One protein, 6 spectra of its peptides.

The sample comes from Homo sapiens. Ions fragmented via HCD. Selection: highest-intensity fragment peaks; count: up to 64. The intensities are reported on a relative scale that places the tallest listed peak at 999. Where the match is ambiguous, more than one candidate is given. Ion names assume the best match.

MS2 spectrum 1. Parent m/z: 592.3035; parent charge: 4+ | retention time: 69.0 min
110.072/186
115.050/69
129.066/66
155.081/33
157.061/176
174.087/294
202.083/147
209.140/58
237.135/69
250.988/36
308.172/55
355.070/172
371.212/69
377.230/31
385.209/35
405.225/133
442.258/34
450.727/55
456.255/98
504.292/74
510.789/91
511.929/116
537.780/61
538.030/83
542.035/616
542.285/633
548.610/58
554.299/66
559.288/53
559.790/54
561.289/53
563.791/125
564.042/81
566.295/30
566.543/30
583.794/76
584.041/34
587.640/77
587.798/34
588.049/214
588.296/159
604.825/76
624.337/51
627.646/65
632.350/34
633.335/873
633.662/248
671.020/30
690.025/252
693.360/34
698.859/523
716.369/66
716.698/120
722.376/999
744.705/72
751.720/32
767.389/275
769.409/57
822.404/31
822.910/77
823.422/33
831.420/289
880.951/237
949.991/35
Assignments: 110.072: immonium H; 155.081: int(PG); 174.087: a(2)+; 202.083: b(2)+; 209.140: int(HV-CO); 237.135: int(HV); 308.172: int(GLH); 405.225: int(PGLH); 442.258: y(8)++; 456.255: y(4)+; 504.292: int(PGLHV); 510.789: y(9)++; 511.929: y(14)+++; 542.035: y(20)++++; 542.285: y(20)++++ 13C; 554.299: y(10)++; 563.791: y(21)++++; 564.042: y(21)++++ 13C; 587.640: y(16)+++; 587.798: p-H2O++++; 588.049: p-NH3++++; 588.296: b(6)-H2O+; 604.825: y(11)++; 624.337: y(12)-H2O++; 632.350: int(PGLHVQ); 633.335: y(12)++; 671.020: y(18)+++; 690.025: y(19)+++; 698.859: y(13)++; 722.376: y(20)+++; 767.389: y(14)++; 822.404: y(15)-H2O++; 822.910: y(15)-NH3++; 831.420: y(15)++; 880.951: y(16)++
Call: NSPGLHVQHMGTSHGITRPSPR
Estimated confidence: 99%

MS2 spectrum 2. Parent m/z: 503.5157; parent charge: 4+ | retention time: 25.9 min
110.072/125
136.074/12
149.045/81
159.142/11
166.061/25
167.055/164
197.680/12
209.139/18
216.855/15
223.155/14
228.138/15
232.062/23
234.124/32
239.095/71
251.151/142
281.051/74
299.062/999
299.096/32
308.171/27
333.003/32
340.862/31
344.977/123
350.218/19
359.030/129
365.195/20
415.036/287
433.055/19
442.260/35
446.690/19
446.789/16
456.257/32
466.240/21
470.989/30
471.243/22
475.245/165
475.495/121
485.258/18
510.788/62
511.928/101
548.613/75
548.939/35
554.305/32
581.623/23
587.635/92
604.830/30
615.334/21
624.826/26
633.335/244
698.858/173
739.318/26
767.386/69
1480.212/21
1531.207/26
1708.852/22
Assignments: 110.072: immonium H; 223.155: a(2)+; 251.151: b(2)+; 308.171: b(5)++; 340.862: y(9)+++; 350.218: b(3)+; 365.195: int(HVQ); 442.260: y(8)++; 456.257: y(4)+; 466.240: y(13)+++; 475.245: y(17)++++; 475.495: y(17)++++ 13C; 510.788: y(9)++; 511.928: y(14)+++; 554.305: y(10)++; 587.635: y(16)+++; 604.830: y(11)++; 615.334: b(5)+; 624.826: y(12)-NH3++; 633.335: y(12)++; 698.858: y(13)++; 767.386: y(14)++
Call: LHVQHMGTSHGITRPSPR
Estimated confidence: 99%

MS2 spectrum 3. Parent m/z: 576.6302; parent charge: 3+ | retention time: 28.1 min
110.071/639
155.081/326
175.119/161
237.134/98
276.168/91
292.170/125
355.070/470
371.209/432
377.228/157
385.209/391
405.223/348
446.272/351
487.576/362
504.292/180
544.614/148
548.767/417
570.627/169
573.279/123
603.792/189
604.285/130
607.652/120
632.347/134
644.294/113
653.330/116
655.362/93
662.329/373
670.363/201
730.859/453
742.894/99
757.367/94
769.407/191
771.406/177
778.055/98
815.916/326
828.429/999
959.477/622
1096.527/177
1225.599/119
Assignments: 110.071: immonium H; 155.081: b(2)+; 175.119: y(1)+; 237.134: int(HV); 276.168: y(2)+; 292.170: y(5)++; 377.228: a(4)+; 385.209: b(7)++; 405.223: b(4)+; 446.272: y(4)+; 487.576: y(13)+++; 504.292: b(5)+; 548.767: y(10)++; 570.627: p-H2O+++; 573.279: b(11)++; 603.792: y(11)-H2O++; 604.285: y(11)-NH3++; 632.347: b(6)+; 653.330: y(6)-NH3+; 662.329: y(12)++; 670.363: y(6)+; 730.859: y(13)++; 769.407: b(7)+; 771.406: y(7)+; 815.916: y(15)++; 828.429: y(8)+; 959.477: y(9)+; 1096.527: y(10)+
Call: PGLHVQHMGTSHGITR
Estimated confidence: 99%

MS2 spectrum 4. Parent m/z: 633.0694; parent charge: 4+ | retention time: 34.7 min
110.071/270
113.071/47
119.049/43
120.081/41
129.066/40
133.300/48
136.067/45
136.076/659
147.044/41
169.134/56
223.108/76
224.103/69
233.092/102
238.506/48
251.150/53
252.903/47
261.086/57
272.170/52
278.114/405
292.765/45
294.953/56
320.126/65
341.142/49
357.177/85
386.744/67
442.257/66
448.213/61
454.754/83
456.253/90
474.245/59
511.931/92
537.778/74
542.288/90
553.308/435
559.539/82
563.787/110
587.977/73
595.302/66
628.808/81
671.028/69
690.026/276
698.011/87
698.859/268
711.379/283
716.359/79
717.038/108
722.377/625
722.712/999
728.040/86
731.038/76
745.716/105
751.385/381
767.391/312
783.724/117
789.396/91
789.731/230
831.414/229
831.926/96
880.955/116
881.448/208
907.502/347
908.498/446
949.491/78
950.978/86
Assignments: 110.071: immonium H; 136.076: immonium Y; 251.150: int(LH); 261.086: b(2)-NH3+; 272.170: y(2)+; 278.114: b(2)+; 442.257: y(8)++; 456.253: y(4)+; 511.931: y(14)+++; 628.808: p-NH3++++; 671.028: y(18)+++; 690.026: y(19)+++; 698.859: y(13)++; 722.377: y(20)+++; 722.712: y(20)+++ 13C; 751.385: y(21)+++; 767.391: y(14)++; 789.396: y(22)+++; 789.731: y(22)+++ 13C; 831.414: y(15)++; 880.955: y(16)++; 949.491: y(17)++
Call: YNSPGLHVQHMGTSHGITRPSPR
Estimated confidence: 99%

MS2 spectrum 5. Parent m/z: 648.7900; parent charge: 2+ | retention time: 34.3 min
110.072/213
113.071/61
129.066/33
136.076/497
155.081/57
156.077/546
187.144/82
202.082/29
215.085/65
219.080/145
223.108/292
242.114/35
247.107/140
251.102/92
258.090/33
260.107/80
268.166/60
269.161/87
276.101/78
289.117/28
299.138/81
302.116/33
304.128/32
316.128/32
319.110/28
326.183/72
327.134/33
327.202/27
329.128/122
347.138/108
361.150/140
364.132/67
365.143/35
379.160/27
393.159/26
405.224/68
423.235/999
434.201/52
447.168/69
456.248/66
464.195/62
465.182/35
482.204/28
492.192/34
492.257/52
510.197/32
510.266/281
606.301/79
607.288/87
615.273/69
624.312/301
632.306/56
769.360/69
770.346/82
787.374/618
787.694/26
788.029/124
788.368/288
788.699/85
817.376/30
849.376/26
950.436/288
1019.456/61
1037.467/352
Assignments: 110.072: immonium H; 129.066: b(2)+; 136.076: immonium Y; 155.081: int(PG); 156.077: y(1)+; 202.082: int(NS); 219.080: int(MS); 223.108: int(SY-CO); 242.114: int(SPG); 251.102: int(SY); 258.090: int(GMS-H2O); 260.107: b(3)+; 268.166: int(PGL); 269.161: y(2)+; 276.101: int(GMS); 299.138: int(NSP); 326.183: y(3)+; 327.134: int(YY); 329.128: b(4)-H2O+; 347.138: b(4)+; 365.143: int(YNS); 405.224: y(4)-H2O+; 423.235: y(4)+; 482.204: a(5)+; 492.192: b(5)-H2O+; 492.257: y(5)-H2O+; 510.197: b(5)+; 510.266: y(5)+; 606.301: y(6)-H2O+; 607.288: y(6)-NH3+; 624.312: y(6)+; 769.360: y(7)-H2O+; 770.346: y(7)-NH3+; 787.374: y(7)+; 950.436: y(8)+; 1019.456: y(9)-H2O+; 1037.467: y(9)+
Call: AGMSYYNSPGLH
Estimated confidence: 99%

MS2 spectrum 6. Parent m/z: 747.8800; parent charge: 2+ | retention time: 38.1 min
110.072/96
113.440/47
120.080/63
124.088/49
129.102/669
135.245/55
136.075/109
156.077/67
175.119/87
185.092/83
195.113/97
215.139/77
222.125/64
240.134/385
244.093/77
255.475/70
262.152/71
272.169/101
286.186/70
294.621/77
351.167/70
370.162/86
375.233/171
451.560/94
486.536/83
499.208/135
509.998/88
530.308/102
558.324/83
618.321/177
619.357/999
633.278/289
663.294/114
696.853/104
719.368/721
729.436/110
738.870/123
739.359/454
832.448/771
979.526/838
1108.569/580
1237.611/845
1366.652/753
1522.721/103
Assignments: 120.080: immonium F; 175.119: y(1)+; 215.139: int(LT); 240.134: b(2)-H2O+; 244.093: int(NE); 262.152: y(2)+; 370.162: b(3)-NH3+; 375.233: y(3)+; 499.208: b(4)-NH3+; 618.321: y(5)+; 663.294: b(5)+; 719.368: y(6)+; 738.870: p-H2O++; 739.359: p-NH3++; 832.448: y(7)+; 979.526: y(8)+; 1108.569: y(9)+; 1237.611: y(10)+; 1366.652: y(11)+
Call: KEEEFLTNELSR
Estimated confidence: 90%

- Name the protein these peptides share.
  Coiled-coil domain-containing protein 6 (CCDC6, Q16204).

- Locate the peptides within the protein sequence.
  KEEEFLTNELSR (136-147), AGMSYYNSPGLH (388-399), YNSPGLHVQHMGTSHGITRPSPR (393-415), NSPGLHVQHMGTSHGITRPSPR (394-415), PGLHVQHMGTSHGITR (396-411), LHVQHMGTSHGITRPSPR (398-415).

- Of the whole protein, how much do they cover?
  covered=40; length=474 residues; coverage=8%